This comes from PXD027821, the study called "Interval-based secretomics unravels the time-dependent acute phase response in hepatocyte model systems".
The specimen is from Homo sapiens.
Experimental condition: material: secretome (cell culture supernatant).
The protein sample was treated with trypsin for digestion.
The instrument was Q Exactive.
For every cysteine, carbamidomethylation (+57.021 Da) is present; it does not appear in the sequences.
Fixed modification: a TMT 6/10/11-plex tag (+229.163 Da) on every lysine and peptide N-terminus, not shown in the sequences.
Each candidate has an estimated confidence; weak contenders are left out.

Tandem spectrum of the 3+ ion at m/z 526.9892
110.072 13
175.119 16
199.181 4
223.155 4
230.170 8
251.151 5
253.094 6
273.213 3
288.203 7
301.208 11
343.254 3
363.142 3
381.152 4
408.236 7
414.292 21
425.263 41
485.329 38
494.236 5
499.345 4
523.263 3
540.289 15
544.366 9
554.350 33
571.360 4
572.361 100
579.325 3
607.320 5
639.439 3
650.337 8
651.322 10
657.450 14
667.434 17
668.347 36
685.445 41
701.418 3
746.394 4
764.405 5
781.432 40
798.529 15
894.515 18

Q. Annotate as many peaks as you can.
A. 175.12: y(1) | 288.20: y(2) | 425.26: y(3) | 540.29: y(4) | 668.35: y(5) | 781.43: y(6) | 894.52: y(7) | 301.21: b(1) | 414.29: b(2) | 485.33: b(3) | 572.36: b(4) | 685.45: b(5) | 798.53: b(6) | 408.24: y(3)-NH3 | 523.26: y(4)-NH3 | 650.34: y(5)-H2O | 651.32: y(5)-NH3 | 764.41: y(6)-NH3 | 554.35: b(4)-H2O | 667.43: b(5)-H2O | 273.21: a(1) | 544.37: a(4) | 657.45: a(5) | 223.16: internal HI-CO | 251.15: internal HI | 253.09: internal DH | 381.15: internal QDH | 494.24: internal LQDH | 110.07: immonium H | 230.17: intact tag

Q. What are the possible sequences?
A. ALASILLQDHIR 0.99

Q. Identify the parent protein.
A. Atlastin-3 (ATL3, Q6DD88), residues 45 to 56.

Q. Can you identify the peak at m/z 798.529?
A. Peak m/z 798.529 -> b(6): the first 6 residues (ALASIL), charge 1+.